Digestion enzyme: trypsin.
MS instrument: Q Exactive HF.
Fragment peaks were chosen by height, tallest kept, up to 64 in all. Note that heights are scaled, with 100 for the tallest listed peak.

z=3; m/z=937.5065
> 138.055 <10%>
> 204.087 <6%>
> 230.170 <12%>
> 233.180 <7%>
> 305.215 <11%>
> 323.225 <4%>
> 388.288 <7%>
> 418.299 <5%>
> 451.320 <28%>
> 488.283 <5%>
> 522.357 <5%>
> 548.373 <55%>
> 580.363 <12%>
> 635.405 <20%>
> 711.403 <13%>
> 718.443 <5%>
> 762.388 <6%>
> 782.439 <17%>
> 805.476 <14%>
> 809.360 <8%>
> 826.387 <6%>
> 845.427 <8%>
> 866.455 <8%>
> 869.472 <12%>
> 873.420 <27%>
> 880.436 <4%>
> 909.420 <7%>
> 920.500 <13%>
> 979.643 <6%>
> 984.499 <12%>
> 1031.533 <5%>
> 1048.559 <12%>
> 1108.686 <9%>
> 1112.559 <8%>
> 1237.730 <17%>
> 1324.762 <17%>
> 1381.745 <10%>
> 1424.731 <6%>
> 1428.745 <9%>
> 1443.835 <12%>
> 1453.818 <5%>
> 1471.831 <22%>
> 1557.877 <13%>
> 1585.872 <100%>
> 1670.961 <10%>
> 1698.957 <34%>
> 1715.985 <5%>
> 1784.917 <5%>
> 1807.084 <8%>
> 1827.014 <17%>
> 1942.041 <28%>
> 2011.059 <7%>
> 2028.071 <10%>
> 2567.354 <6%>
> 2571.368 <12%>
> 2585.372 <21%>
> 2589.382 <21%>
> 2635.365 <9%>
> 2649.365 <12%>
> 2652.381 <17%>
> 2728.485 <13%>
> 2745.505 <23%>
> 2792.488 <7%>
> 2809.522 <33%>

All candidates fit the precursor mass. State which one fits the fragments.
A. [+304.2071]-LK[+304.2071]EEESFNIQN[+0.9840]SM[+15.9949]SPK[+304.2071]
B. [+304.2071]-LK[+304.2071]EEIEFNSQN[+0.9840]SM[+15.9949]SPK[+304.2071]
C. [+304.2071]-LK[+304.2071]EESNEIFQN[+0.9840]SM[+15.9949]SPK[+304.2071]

Option A: [+304.2071]-LK[+304.2071]EEESFNIQN[+0.9840]SM[+15.9949]SPK[+304.2071]. Matches (b and y ions) = 17 for A, 13 for B and 13 for C.

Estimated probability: 99%
Ions assigned:
* 1585.872 = b8
* 548.373 = y2
* 1698.957 = b9
* 1942.041 = b11
* 451.320 = y1
* 1471.831 = b7
* 635.405 = y3
* 1827.014 = b10
* 1237.730 = b5
* 782.439 = y4
* 1324.762 = b6
* 805.476 = y5-CH4SO
* 1557.877 = a8
* 920.500 = y6-CH4SO
* 869.472 = y5
* 1443.835 = a7
* 984.499 = y6
* 1048.559 = y7-CH4SO
* 305.215 = whole tag
* 1670.961 = a9
* 1108.686 = b4
* 1112.559 = y7
* 2011.059 = b12-H2O
* 979.643 = b3
* 718.443 = y4-CH4SO
* 418.299 = b1
* 1453.818 = b7-H2O